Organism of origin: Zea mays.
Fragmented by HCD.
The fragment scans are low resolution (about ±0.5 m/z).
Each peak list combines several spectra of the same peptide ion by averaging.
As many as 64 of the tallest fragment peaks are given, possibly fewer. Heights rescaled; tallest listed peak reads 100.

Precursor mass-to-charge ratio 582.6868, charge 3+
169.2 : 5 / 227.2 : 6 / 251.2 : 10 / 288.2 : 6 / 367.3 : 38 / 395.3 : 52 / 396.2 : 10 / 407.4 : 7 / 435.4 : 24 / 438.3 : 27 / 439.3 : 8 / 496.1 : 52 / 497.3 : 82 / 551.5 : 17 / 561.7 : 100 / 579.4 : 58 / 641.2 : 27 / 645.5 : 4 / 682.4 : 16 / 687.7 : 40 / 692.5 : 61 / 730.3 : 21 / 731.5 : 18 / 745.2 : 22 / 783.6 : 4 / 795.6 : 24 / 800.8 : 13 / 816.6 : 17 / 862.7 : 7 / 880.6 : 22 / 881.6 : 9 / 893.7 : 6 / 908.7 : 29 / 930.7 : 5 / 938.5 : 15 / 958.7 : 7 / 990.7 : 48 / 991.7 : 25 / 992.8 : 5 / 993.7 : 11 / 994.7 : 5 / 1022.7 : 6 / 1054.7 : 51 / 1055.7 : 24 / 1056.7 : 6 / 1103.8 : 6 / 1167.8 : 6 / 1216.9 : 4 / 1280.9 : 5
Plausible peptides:
- SGLHALLPAIRPM(ox)LIK 0.90
Elemental formula: C80H140N22O19S | Theoretical neutral mass: 1745.0386 Da | Share of listed intensity explained: 49% | Backbone bonds with an ion: 6 of 15 | Order taken from the database: S1-L3, H4-A5, P8-M13
Explained peaks: 367.3 is a(4)+, 395.3 is b(4)+ or b(8)++, 438.3 is a(5)+, 497.3 is y(13)+++, 551.5 is a(6)+, 579.4 is b(6)+, 641.2 is y(11)++, 687.7 is b(13)++, 692.5 is b(7)+, 745.2 is y(13)++, 800.8 is b(15)++, 1054.7 is y(9)+, 1055.7 is y(9)+ isotope, 1167.8 is y(10)+, 1280.9 is y(11)+